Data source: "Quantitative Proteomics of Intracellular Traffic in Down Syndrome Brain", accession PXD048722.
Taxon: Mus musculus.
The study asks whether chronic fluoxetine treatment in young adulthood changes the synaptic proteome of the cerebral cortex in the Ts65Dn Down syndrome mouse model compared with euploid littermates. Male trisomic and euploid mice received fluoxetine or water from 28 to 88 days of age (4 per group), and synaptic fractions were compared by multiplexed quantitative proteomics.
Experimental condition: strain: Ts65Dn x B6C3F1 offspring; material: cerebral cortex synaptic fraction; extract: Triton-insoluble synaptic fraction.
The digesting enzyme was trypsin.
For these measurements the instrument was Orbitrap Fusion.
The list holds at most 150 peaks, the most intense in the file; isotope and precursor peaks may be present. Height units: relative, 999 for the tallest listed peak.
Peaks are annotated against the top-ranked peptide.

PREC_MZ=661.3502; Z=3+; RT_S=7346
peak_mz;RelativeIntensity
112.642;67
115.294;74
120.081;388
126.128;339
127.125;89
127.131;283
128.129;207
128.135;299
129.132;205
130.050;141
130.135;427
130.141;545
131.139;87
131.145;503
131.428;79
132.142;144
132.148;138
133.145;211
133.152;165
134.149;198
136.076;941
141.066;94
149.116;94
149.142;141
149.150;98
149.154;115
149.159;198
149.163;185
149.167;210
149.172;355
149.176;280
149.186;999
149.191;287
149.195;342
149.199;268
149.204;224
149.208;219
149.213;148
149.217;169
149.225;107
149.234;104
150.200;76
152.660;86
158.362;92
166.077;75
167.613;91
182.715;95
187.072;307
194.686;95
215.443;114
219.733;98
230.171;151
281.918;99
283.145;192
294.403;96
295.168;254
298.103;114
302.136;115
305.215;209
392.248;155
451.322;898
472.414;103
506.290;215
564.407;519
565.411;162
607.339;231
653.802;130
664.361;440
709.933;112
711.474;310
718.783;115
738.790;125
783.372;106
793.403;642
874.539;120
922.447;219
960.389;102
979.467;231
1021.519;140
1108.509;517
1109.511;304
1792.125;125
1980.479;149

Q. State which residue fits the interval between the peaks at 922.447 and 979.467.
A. Here the gap is 57.020, a match for glycine (G) with its residue mass of 57.021.

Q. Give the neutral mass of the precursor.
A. Multiplying (m/z − 1.00728) by 3 gives a neutral mass of 1981.029 Da.

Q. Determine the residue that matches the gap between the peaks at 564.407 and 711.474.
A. For a gap of 147.067, the match is phenylalanine (F), with residue mass 147.068.

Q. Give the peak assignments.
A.
- 451.32: y1 +K[+304.2071]
- 564.41: y2 +L
- 711.47: y3 +F
- 874.54: y4 +Y
- 392.25: b1 +[+304.2071]-S
- 506.29: b2 +N
- 607.34: b3 +T
- 664.36: b4 +G
- 793.40: b5 +E
- 922.45: b6 +E
- 979.47: b7 +G
- 1108.51: b8 +E
- 187.07: int GE
- 120.08: imm(F)
- 136.08: imm(Y)
- 305.22: cleaved tag
- 126.13: tag reporter
- 127.13: tag reporter
- 127.13: tag reporter
- 128.13: tag reporter
- 128.14: tag reporter
- 129.13: tag reporter
- 130.14: tag reporter
- 130.14: tag reporter
- 131.14: tag reporter
- 131.15: tag reporter
- 132.14: tag reporter
- 132.15: tag reporter
- 133.15: tag reporter
- 133.15: tag reporter
- 134.15: tag reporter
- 565.41: y2 iso1
- 1109.51: b8 iso1

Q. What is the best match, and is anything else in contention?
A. [+304.2071]-SNTGEEGEYFLK[+304.2071] [0.99]

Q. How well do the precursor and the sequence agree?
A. Theory gives m/z 661.3503; the error is then -0.1 ppm.

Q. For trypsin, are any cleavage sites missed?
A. None present.

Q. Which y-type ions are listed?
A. y1, y2, y3 and y4.

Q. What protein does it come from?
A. RNA-binding protein Nova-2 (Nova2, A0A1W2P872), residues 25 to 36.